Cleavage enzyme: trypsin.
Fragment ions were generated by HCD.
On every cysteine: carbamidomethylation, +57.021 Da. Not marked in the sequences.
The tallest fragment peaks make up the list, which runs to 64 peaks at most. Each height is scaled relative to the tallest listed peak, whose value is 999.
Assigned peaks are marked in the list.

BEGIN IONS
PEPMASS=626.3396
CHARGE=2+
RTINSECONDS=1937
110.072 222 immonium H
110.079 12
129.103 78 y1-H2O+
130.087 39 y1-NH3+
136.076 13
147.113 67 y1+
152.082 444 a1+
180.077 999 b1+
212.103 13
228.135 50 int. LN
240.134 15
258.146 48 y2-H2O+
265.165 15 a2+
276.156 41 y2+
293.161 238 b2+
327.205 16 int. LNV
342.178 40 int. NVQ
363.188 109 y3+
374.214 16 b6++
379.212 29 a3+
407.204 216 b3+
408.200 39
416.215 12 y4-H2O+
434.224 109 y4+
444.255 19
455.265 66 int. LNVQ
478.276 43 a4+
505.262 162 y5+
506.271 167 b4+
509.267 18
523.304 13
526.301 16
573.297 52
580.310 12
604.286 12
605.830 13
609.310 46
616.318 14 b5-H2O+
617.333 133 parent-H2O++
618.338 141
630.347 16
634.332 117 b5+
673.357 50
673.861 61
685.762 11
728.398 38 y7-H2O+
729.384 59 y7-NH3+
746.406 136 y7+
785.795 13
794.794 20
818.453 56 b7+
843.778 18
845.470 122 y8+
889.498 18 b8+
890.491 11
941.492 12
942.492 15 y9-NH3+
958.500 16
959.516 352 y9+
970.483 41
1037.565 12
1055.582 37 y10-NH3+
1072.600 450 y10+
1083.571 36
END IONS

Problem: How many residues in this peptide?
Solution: Number of residues: 11.

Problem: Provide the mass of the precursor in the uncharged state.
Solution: Take the m/z, subtract 1.00728, multiply what remains by 2, and you get 1250.665 Da.

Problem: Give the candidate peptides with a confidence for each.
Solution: [Acetyl]-HLNVQIAASEK [99%]

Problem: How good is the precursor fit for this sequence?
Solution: Calculated m/z 626.3382 implies an error of +2.2 ppm.

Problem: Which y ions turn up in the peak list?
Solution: y1, y2, y3, y4, y5, y7, y8, y9 and y10.